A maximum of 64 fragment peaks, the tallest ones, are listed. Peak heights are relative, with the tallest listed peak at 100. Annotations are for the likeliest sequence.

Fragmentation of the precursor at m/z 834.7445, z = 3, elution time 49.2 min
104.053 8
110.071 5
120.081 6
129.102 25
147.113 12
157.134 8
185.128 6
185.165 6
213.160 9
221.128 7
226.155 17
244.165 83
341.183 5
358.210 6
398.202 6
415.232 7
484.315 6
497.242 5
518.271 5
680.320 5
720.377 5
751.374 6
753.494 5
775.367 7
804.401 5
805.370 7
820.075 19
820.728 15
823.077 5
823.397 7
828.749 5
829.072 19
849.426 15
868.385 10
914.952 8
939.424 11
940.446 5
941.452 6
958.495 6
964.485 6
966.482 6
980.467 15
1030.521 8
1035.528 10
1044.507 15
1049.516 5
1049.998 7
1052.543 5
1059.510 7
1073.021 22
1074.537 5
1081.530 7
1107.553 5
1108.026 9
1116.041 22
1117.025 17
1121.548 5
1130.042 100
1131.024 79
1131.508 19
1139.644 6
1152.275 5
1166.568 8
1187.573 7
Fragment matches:
ion	m/z
imm(M)	104.05
imm(F)	120.08
y1-H2O	129.10
y1	147.11
a2	221.13
y2-H2O	226.16
y2	244.17
y3-NH3	341.18
y3	358.21
y4-NH3	398.20
y4	415.23
b9++	518.27
b6	720.38
y7	805.37
p-H2O+++	828.75
p-NH3+++	829.07
b14++	849.43
b15++	914.95
y16++	941.45
b8	964.49
b16++	980.47
b9	1035.53
b17++	1044.51
y18++	1049.52
b18++	1073.02
b19++	1130.04
b10	1166.57
Leading candidate: TFRESVLMAMIFRDMMQGNPK, 99%
Modifications: none
Precursor mass error: +2.6 ppm
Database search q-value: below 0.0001
Order taken from the database: T1-R3, E4-S5, L7-M8, I11-D14
Probably mixed in: IVITGIGVISPLGNDLASTWEAM[Oxidation]K [z=3] - b2 213.16, b5 484.32, b8 753.49, y7 868.39, y8 939.42

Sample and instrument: The sample was taken from Akkermansia muciniphila ATCC BAA-835. Recorded for this sample: strain: MucT (ATCC BAA-835); material: cells; medium: basal medium; treatment: vehicle control; time: 21 h. Enzyme: trypsin. Fragment spectra were generated by HCD and measured on Orbitrap Exploris 480.